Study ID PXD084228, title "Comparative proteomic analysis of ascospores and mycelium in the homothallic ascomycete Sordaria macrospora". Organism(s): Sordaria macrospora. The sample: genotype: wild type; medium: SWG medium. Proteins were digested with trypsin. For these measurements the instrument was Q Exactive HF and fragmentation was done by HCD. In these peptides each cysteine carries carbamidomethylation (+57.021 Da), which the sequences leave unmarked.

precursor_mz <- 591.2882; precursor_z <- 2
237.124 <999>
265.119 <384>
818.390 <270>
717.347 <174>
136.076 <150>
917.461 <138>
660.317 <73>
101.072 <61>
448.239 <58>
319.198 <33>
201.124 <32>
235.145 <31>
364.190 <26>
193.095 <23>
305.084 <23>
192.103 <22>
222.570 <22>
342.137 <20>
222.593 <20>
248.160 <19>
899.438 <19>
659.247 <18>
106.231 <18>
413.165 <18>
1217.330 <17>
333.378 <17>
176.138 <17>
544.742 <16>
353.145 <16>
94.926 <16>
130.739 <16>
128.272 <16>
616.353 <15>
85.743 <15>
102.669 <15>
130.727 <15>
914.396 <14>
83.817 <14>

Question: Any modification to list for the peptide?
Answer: No modifications to list.

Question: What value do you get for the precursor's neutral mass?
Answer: In daltons, 1180.562, from (m/z − 1.00728) × 2.

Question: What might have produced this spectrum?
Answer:
  TYVTGPDEATK - 0.99

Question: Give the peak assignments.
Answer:
  136.076 Y immonium
  201.124 int VT
  237.124 a2
  248.160 y2
  265.119 b2
  319.198 y3
  364.190 b3
  413.165 int PDEA
  448.239 y4
  660.317 y6
  717.347 y7
  818.390 y8
  899.438 y9-H2O
  917.461 y9

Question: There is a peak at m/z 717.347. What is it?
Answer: Ion y7 is the peak at m/z 717.347: the last 7 residues (GPDEATK), charge 1+.

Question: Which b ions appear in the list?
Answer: b2 and b3.